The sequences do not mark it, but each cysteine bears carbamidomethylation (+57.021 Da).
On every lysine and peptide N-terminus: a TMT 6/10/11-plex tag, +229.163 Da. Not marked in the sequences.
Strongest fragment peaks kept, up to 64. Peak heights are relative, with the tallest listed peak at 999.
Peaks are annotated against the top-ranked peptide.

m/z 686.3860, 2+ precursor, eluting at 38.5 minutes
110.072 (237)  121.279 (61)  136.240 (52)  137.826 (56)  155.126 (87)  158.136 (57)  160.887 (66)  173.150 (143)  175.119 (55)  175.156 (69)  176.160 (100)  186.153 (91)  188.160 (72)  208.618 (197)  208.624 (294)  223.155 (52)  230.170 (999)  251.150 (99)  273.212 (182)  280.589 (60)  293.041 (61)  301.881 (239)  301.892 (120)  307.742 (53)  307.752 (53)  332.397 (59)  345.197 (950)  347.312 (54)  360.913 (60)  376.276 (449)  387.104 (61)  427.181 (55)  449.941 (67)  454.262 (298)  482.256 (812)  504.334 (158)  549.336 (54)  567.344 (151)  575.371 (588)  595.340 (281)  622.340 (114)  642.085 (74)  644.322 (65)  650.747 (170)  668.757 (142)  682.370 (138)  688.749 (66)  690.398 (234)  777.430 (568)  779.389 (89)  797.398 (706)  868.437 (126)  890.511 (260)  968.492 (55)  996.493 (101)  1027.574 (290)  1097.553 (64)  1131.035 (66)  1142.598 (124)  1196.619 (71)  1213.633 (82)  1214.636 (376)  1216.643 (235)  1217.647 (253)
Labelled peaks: 376.276 = y1 +K, 504.334 = y2 +Q, 575.371 = y3 +A, 690.398 = y4 +D, 777.430 = y5 +S, 890.511 = y6 +L, 1027.574 = y7 +H, 345.197 = b1 +D, 482.256 = b2 +H, 595.340 = b3 +L, 682.370 = b4 +S, 797.398 = b5 +D, 868.437 = b6 +A, 996.493 = b7 +Q, 779.389 = b5-H2O, 454.262 = a2, 567.344 = a3, 223.155 = internal HL-CO, 251.150 = internal HL, 110.072 = H immonium, 230.170 = tag ion
Rank 1: DHLSDAQK, probability 0.99
Modified residues: only the fixed ones; Precursor mass error: +1.1 ppm; Source protein: Titin (Ttn, A2ASS6); Organism: Mus musculus; Neutral mass: 1370.757 Da; Order taken from the database: none

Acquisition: The biological source of the sample is Mus musculus. Sample conditions: material: heart; mixed conditions: sexes and strains or genotypes in one TMT set; fraction: 3. The digestion used trypsin. The instrument was Q Exactive HF, and the fragmentation method was HCD.